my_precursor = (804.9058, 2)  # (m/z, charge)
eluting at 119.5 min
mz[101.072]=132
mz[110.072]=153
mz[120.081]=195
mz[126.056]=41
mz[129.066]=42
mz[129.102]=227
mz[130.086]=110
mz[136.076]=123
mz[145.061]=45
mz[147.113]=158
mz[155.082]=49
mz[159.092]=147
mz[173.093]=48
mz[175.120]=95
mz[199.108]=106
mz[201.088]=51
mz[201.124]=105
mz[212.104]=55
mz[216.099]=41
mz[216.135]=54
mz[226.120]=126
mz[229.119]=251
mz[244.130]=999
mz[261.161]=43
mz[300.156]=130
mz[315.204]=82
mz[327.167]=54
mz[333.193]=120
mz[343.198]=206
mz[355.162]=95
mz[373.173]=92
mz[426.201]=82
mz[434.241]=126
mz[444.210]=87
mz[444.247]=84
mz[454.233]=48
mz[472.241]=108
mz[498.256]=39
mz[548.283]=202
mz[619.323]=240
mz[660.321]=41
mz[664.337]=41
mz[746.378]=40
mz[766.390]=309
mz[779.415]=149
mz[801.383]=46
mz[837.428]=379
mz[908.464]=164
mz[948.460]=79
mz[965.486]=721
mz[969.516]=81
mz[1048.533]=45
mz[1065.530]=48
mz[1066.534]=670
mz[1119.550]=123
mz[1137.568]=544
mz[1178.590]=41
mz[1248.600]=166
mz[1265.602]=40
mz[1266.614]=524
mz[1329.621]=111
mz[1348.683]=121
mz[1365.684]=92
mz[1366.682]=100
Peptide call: SGVVEATGAAFANTWK, probability 0.99
Molecular formula: C72H109N19O23
Explained intensity: 80%
Bonds covered: 14 of 15
Protein: Mucin-5B (MUC5B, Q9HC84)
Protein positions: 577-592
Order not fixed by the main ion series: S1-G2
Fragment assignments: 101.07 is internal GA-CO; 120.08 is immonium F; 129.07 is internal GA; 129.10 is y1-H2O; 130.09 is y1-NH3; 145.06 is b2; 147.11 is y1; 155.08 is internal AT-H2O; 159.09 is immonium W; 173.09 is internal AT; 201.09 is internal EA; 201.12 is internal VE-CO; 216.10 is internal NT; 216.14 is a3; 226.12 is b3-H2O; 229.12 is internal VE; 244.13 is b3; 300.16 is internal VEA; 315.20 is a4; 333.19 is y2; 343.20 is b4; 434.24 is y3; 444.25 is a5; 454.23 is b5-H2O; 472.24 is b5; 548.28 is y4; 619.32 is y5; 766.39 is y6; 837.43 is y7; 908.46 is y8; 948.46 is y9-NH3; 965.49 is y9; 1048.53 is y10-H2O; 1066.53 is y10; 1137.57 is y11; 1248.60 is y12-H2O; 1266.61 is y12; 1365.68 is y13; 1366.68 is y13 M+1

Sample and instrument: Sample: Homo sapiens. Experimental condition: material: stimulated saliva; extract: LysC and trypsin digest; method: nano-LC C18 reversed phase, Q Exactive HF, top12 DDA HCD. Method used for fragmentation: HCD.